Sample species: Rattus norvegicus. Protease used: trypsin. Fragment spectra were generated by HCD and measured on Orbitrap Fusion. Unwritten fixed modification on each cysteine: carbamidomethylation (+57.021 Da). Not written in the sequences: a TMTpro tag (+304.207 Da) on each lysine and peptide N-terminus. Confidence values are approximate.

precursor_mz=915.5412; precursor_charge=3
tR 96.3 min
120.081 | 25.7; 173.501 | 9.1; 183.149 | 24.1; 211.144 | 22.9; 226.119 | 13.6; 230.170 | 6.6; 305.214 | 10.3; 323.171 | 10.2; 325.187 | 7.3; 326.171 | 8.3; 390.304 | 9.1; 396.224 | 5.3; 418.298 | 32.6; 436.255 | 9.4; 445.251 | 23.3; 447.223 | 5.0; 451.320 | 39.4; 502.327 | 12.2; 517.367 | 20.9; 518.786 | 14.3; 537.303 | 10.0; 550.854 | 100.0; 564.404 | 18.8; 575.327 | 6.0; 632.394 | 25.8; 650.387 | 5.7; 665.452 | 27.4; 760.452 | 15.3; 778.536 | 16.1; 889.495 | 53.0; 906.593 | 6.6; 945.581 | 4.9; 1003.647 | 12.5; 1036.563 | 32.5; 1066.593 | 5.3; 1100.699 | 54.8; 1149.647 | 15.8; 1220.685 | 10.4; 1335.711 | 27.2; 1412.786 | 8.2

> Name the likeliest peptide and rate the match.
LVDQEFLADPLVPPQLTIK, almost certain

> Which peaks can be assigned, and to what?
451.320 y1
564.404 y2
665.452 y3
778.536 y4
906.593 y5
1003.647 y6
502.327 y6^2
1100.699 y7
550.854 y7^2
418.298 b1
517.367 b2
632.394 b3
760.452 b4
889.495 b5
1036.563 b6
1149.647 b7
1220.685 b8
1335.711 b9
390.304 a1
183.149 int PL-CO
211.144 int PL
226.119 int PQ
323.171 int PPQ
326.171 int DPL
436.255 int PPQL
447.223 int FLAD
537.303 int PPQLT
650.387 int PPQLTI
120.081 immonium F
305.214 tag ion

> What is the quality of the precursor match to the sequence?
Theoretical m/z 915.5413; mass error -0.1 ppm.